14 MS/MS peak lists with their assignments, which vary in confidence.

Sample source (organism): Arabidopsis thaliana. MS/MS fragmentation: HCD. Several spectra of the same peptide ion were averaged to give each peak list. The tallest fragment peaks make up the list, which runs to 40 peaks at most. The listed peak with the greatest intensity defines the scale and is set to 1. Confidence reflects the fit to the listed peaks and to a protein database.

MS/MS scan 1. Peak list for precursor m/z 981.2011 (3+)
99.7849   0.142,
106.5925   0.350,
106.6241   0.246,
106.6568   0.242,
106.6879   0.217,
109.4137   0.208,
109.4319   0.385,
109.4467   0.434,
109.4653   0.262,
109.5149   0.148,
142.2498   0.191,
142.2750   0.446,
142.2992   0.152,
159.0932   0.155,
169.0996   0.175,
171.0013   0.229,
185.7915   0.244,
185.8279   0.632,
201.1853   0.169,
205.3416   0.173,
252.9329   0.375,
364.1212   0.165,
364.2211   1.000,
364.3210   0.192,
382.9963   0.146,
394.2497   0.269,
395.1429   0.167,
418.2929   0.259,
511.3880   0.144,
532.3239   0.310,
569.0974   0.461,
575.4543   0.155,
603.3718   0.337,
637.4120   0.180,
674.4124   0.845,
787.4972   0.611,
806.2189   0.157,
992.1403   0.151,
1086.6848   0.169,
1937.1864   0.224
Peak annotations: b1+ +(+304.21)-L (418.2929), b2+ +N (532.3239), b3+ +A (603.3718), b4+ +A (674.4124), b5+ +I (787.4972), Imm-W (159.0932)
ID: (+304.21)-LNAAIC(+57.02)C(+57.02)APALAFGTWGLLEGK(+304.21)
How sure: tentative, 60%
Alternatives: something unlisted, tentative, 40%

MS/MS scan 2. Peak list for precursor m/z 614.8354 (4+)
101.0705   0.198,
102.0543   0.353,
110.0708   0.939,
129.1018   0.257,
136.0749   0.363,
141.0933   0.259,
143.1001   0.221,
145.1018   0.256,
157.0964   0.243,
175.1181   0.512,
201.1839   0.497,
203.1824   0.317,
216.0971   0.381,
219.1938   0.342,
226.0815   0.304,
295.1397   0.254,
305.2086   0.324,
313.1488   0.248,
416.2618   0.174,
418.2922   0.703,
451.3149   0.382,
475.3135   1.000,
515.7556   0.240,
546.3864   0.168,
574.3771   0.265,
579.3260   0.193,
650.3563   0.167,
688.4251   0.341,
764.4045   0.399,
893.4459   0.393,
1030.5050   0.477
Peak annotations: y1+ +R (175.1181), y4+ +GLA (416.2618), y5+ +Y (579.3260), y6+ +A (650.3563), y7+ +N (764.4045), y8+ +E (893.4459), y9+ +H (1030.5050), y9++ (515.7556), b1+ +(+304.21)-I (418.2922), b2+ +G (475.3135), b3+ +V (574.3771), b4+ +N (688.4251), a3+ (546.3864), internal GV-CO (129.1018), internal GV (157.0964), internal SQ (216.0971), internal PSQ-H2O (295.1397), internal PSQ (313.1488), Imm-Q (101.0705), Imm-E (102.0543), Imm-H (110.0708), Imm-Y (136.0749), tag ion (305.2086)
ID: (+304.21)-IGVNEPSQLAIHENAYGLAR
How sure: firm, 99%

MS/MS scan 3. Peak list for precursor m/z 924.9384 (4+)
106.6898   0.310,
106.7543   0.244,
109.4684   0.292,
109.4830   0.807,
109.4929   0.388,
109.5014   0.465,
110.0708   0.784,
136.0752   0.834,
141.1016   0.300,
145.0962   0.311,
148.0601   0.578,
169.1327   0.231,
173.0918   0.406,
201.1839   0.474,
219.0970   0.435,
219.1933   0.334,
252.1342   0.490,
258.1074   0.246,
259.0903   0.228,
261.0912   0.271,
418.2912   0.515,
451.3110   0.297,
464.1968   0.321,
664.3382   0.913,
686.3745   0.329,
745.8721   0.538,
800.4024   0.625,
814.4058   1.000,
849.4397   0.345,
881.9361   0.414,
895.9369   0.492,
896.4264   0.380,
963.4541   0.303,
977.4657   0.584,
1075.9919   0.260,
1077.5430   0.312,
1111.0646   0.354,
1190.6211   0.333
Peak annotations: y1+ +E (148.0601), y2+ +A (219.0970), b1+ +(+304.21)-L (418.2912), b8+ (1077.5430), b9+ +L (1190.6211), b10++ +H (664.3382), b11++ +Y (745.8721), b12++ +H (814.4058), b13++ +Y (895.9369), b14++ +Y (977.4657), b17++ +PVA (1111.0646), internal AT-CO (145.0962), internal AT (173.0918), internal EQ (258.1074), internal EE (259.0903), internal ME (261.0912), internal YHY (464.1968), Imm-H (110.0708), Imm-Y (136.0752), b13++ isotope (896.4264)
ID: (+304.21)-LSGDDVGELHYHYYPVAPATAEQVMEEATAE
How sure: good, 90%

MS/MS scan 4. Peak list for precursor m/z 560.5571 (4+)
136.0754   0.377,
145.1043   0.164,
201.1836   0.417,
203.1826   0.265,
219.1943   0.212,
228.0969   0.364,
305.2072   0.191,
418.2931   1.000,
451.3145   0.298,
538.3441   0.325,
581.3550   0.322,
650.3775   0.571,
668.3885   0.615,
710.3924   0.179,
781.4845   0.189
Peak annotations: y1+ +K(+304.21) (451.3145), y2+ +S (538.3441), y4+ +GD (710.3924), b1+ +(+304.21)-L (418.2931), b2+ +Y (581.3550), b3+ +S (668.3885), b3-H2O+ (650.3775), Imm-Y (136.0754), tag ion (305.2072)
ID: (+304.21)-LYSIASSAIGDFGDSK(+304.21)
How sure: good, 90%

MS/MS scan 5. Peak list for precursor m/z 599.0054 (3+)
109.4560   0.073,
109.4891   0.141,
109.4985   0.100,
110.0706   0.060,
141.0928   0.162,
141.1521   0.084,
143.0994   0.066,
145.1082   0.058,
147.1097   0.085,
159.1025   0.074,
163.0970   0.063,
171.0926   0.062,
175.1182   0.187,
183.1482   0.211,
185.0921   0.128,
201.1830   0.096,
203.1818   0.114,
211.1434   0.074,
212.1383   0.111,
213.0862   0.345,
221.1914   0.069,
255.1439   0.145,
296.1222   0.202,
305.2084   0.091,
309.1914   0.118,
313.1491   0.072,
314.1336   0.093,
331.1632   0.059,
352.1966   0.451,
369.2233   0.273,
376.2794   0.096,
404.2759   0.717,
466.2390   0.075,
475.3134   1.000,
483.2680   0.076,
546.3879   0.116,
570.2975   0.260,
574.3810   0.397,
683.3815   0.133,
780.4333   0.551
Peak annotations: y1+ +R (175.1182), y3+ +PP (369.2233), y4+ +N (483.2680), y5+ +S (570.2975), y6+ +L (683.3815), y7+ +P (780.4333), b1+ +(+304.21)-V (404.2759), b2+ +A (475.3134), b3+ +V (574.3810), y2-NH3+ (255.1439), y3-NH3+ (352.1966), y4-NH3+ (466.2390), a3+ (546.3879), internal PL-CO (183.1482), internal PD-CO (185.0921), internal PL (211.1434), internal PD (213.0862), internal PDT-H2O (296.1222), internal PDT (314.1336), tag ion (305.2084)
ID: (+304.21)-VAVPDTQPLSNPPR
How sure: firm, 99%

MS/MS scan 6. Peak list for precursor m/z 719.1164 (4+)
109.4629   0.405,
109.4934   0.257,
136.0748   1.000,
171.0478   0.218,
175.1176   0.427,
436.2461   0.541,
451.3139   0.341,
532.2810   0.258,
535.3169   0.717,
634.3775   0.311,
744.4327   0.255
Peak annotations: y1+ +R (175.1176), y4+ +QQT (532.2810), y6+ +LV (744.4327), b1+ +(+304.21)-M (436.2461), b2+ +V (535.3169), b3+ +V (634.3775), Imm-Y (136.0748)
ID: (+304.21)-MVVSTYQAASGAGAAAMEELVQQTR
How sure: good, 90%

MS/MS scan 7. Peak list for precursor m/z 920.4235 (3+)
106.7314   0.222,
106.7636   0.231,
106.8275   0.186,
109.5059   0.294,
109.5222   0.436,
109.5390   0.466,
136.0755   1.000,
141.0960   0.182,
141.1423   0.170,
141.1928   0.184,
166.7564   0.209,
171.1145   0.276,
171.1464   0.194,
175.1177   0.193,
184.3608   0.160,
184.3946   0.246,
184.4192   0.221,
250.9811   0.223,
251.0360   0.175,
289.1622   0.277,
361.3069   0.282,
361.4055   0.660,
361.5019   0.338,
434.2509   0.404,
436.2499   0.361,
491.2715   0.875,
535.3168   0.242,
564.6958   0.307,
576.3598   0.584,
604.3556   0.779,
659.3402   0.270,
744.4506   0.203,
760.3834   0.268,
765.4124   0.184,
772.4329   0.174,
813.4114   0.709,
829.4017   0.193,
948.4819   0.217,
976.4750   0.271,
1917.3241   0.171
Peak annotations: y1+ +R (175.1177), y2+ +N (289.1622), y5+ +LQE (659.3402), y6+ +T (760.3834), b1+ +(+304.21)-M (436.2499), b2+ +V (535.3168), b4+ +YD (813.4114), b5+ +Y (976.4750), a5+ (948.4819), Imm-Y (136.0755)
ID: (+304.21)-MVYDYYASGAEDQW(+15.99)TLQENR
How sure: good, 90%

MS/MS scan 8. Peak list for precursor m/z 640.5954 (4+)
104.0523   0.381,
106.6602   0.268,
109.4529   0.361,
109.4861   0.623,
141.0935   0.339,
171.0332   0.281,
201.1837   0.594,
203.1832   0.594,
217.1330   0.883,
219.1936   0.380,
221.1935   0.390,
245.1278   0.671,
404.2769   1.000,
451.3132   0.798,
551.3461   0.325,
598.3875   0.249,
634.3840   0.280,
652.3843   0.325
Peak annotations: y1+ +K(+304.21) (451.3132), y2+ +F (598.3875), b1+ +(+304.21)-V (404.2769), b2+ +F (551.3461), b3+ +T (652.3843), b3-H2O+ (634.3840), Imm-M (104.0523)
ID: (+304.21)-VFTMNLSAPFIC(+57.02)EFFK(+304.21)
How sure: good, 90%

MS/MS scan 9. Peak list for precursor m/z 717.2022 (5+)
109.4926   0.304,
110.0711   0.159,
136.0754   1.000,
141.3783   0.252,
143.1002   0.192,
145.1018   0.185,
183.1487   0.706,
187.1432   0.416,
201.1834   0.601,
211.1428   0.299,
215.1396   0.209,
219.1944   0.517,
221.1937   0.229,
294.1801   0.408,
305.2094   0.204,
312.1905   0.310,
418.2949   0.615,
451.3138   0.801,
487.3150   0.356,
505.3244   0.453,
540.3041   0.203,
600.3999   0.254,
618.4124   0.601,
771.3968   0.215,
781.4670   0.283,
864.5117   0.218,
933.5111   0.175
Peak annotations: y1+ +K(+304.21) (451.3138), b1+ +(+304.21)-L (418.2949), b2+ +S (505.3244), b3+ +L (618.4124), b4+ +Y (781.4670), b2-H2O+ (487.3150), b3-H2O+ (600.3999), b5-H2O+ (864.5117), internal LP-CO (183.1487), internal IT-CO (187.1432), internal LP (211.1428), internal IT (215.1396), internal PIT-H2O (294.1801), internal PIT (312.1905), internal PITID (540.3041), Imm-Y (136.0754), tag ion (305.2094)
ID: (+304.21)-LSLYTALGGIRPSAC(+57.02)LPITIDVGTNNEK(+304.21)
How sure: tentative, 60%
Alternatives: something unlisted, tentative, 40%

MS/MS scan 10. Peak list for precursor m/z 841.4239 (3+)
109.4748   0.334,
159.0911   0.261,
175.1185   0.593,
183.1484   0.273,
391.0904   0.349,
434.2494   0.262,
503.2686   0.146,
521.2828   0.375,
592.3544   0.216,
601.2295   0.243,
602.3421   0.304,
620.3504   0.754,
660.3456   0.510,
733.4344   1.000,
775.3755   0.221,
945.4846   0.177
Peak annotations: y1+ +R (175.1185), y5+ (660.3456), y6+ +D (775.3755), y8+ +AV (945.4846), b1+ +(+304.21)-E (434.2494), b2+ +S (521.2828), b3+ +V (620.3504), b4+ +L (733.4344), b2-H2O+ (503.2686), b3-H2O+ (602.3421), a3+ (592.3544), internal C(+57.02)DD (391.0904), internal PIC(+57.02)DD (601.2295), Imm-W (159.0911)
ID: (+304.21)-ESVLPIC(+57.02)DDIMAVDWIADR
How sure: good, 90%

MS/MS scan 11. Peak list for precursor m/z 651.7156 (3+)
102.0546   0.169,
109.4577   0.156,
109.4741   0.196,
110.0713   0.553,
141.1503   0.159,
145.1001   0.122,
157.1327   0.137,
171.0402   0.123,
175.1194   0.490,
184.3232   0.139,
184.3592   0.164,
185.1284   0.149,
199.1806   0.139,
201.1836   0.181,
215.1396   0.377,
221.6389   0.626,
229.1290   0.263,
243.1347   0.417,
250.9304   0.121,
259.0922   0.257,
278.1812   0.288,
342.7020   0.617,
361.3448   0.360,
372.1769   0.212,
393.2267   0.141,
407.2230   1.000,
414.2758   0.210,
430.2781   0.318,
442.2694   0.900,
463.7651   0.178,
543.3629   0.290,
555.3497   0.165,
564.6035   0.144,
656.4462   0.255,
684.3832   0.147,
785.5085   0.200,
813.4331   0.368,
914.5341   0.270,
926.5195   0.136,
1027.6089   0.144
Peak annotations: y1+ +R (175.1194), y4+ +AIA (430.2781), y5+ +I (543.3629), y6+ +L (656.4462), y8+ +EE (914.5341), y9+ +L (1027.6089), b1+ +(+304.21)-H (442.2694), b1++ (221.6389), b2+ +L (555.3497), b2++ (278.1812), b3+ +E (684.3832), b3++ (342.7020), b4+ +E (813.4331), b4++ (407.2230), b5+ +L (926.5195), b5++ (463.7651), y2-NH3+ (229.1290), a1+ (414.2758), internal IA-CO (157.1327), internal IA (185.1284), internal LE-CO (215.1396), internal LE (243.1347), internal EE (259.0922), internal LEE (372.1769), Imm-E (102.0546), Imm-H (110.0713)
ID: (+304.21)-HLEELLEELIAIAR
How sure: firm, 99%

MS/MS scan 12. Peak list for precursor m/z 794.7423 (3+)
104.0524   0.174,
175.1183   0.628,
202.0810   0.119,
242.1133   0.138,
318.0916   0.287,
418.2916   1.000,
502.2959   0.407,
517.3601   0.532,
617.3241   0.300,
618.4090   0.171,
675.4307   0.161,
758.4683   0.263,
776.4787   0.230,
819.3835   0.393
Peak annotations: y1+ +R (175.1183), y4+ +VVE (502.2959), y5+ +D (617.3241), y7+ +SD (819.3835), b1+ +(+304.21)-L (418.2916), b2+ +V (517.3601), b3+ +T (618.4090), b4+ +G (675.4307), b5+ +T (776.4787), b5-H2O+ (758.4683), internal SGG (202.0810), internal SDD (318.0916), Imm-M (104.0524)
ID: (+304.21)-LVTGTVDQSGGMLSDDVVER
How sure: good, 90%

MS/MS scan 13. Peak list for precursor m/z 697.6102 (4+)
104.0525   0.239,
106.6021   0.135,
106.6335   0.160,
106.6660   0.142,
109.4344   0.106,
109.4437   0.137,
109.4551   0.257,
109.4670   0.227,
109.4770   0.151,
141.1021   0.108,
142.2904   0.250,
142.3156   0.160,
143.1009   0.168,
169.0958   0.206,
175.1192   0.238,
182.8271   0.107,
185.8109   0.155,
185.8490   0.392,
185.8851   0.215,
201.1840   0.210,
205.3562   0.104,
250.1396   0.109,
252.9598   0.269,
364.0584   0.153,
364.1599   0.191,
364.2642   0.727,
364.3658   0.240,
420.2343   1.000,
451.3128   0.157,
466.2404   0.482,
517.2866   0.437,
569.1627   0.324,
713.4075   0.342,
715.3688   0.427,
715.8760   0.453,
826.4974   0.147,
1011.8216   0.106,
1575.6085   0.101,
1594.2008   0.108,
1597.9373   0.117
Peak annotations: y1+ +R (175.1192), y4+ +SFG (466.2404), y12++ (715.3688), b1+ +(+304.21)-D (420.2343), b2+ +P (517.2866), b4+ +PV (713.4075), b5+ +L (826.4974), Imm-M (104.0525), y12++ isotope (715.8760)
ID: (+304.21)-DPPVLMAAGSDPALWQRPDSFGR
How sure: good, 90%

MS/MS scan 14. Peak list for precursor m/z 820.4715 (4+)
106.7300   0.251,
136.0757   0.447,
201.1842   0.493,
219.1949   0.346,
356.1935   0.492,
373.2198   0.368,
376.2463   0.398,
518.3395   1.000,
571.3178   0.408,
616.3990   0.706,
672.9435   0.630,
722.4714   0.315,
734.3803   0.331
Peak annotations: y3+ +PTR (373.2198), y5+ +PT (571.3178), y6+ +Y (734.3803), b1+ +(+304.21)-A (376.2463), b4++ +LNK(+304.21) (518.3395), b6++ +PV (616.3990), b7++ +I (672.9435), b8++ +V (722.4714), y3-NH3+ (356.1935), Imm-Y (136.0757)
ID: (+304.21)-ALNK(+304.21)PVIVASQLLESMIEYPTPTR
How sure: good, 90%